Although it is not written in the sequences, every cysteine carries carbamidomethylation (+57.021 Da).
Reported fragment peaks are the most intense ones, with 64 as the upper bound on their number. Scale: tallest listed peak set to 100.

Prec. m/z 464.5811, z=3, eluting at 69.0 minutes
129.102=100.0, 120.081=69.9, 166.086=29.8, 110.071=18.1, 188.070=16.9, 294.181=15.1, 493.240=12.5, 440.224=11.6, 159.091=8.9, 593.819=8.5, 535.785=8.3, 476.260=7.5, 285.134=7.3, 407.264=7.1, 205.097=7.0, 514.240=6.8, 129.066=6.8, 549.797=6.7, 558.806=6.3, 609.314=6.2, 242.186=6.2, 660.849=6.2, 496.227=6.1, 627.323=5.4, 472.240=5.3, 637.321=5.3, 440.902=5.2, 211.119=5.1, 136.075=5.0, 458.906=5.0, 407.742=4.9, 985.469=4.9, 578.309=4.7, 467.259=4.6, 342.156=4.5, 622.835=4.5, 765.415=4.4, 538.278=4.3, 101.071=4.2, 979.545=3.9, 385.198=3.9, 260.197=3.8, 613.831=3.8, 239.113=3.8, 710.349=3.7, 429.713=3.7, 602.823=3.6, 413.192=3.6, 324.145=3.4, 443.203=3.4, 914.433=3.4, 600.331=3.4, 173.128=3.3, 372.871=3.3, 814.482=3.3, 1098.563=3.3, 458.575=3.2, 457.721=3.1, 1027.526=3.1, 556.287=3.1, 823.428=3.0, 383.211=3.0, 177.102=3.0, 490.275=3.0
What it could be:
#1 AGFHTIKDDIKF (prob. 0.99)
Formula: C65H98N16O18
Calculated monoisotopic mass: 1390.7245 Da
Share of listed intensity explained: 57%
Bonds covered: 10 of 11
Species: Homo sapiens
Measured neutral mass: 1390.721 Da
Stretches of unproven order: none
Interpreted peaks:
mz,ion
166.09,y1+ +F
294.18,y2+ +K
407.26,y3+ +I
637.32,y5+ +DD
765.42,y6+ +K
383.21,y6++
979.55,y8+ +TI
490.28,y8++
558.81,y9++ +H
372.87,y9+++
660.85,y11++ +GF
440.90,y11+++
129.07,b2+ +AG
413.19,b4+ +FH
514.24,b5+ +T
627.32,b6+ +I
985.47,b9+ +KDD
493.24,b9++
1098.56,b10+ +I
613.83,b11++ +K
549.80,y9-H2O++
496.23,b5-H2O+
609.31,b6-H2O+
101.07,a2+
385.20,a4+
458.58,parent-H2O+++
458.91,parent-NH3+++
177.10,int(GF-CO)
205.10,int(GF)
211.12,int(HT-CO)
239.11,int(HT)
242.19,int(IK)
285.13,int(FH)
342.16,int(GFH)
443.20,int(GFHT)
472.24,int(IKDD)
110.07,imm(H)
120.08,imm(F)

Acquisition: Sample from Homo sapiens. Conditions of this sample: material: prefrontal cortex, sarkosyl-insoluble filament extract; clinical group: FTLD-TDP type C; extract: sarkosyl-insoluble, chymotrypsin digest; fraction: 4. The proteins underwent chymotrypsin digestion. Fragment spectra were generated by HCD and measured on Q Exactive Plus.